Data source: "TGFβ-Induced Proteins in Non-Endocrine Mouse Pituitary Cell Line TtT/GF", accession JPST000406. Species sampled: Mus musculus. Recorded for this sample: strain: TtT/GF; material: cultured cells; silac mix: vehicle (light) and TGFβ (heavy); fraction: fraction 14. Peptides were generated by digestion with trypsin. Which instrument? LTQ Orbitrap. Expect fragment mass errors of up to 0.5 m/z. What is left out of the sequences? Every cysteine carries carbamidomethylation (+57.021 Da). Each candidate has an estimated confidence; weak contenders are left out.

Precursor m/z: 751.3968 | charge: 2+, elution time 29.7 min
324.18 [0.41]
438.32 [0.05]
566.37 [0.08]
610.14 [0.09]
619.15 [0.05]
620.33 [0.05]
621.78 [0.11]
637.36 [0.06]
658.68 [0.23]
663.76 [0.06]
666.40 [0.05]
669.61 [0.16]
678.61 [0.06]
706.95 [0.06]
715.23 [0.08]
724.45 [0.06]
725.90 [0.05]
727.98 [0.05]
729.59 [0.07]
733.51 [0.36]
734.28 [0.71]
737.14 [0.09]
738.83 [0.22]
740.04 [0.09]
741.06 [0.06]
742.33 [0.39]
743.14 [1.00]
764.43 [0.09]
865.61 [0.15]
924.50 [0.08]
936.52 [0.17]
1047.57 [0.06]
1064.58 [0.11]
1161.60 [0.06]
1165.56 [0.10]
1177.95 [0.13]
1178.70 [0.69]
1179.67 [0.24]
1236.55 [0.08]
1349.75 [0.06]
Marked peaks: 324.18 b2, 438.32 b3, 566.37 b4, 620.33 b5-NH3, 637.36 b5, 658.68 y12^2, 742.33 p-H2O^2, 764.43 y7, 865.61 y8, 924.50 b8, 936.52 y9, 1047.57 y10-NH3, 1064.58 y10, 1161.60 y11-NH3, 1165.56 b10, 1178.70 y11, 1179.67 y11 iso1, 1236.55 b11, 1349.75 b12
Best match: WHNQATGEQIAIK(+6) (confidence 99%)
PTMs: a heavy SILAC label on K13
Calculated monoisotopic mass: 1500.7781 Da
Precursor mass error: +0.7 ppm
Share of listed intensity explained: 47%
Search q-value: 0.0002
Protein: Inhibitor of nuclear factor kappa-B kinase subunit beta (Ikbkb, O88351)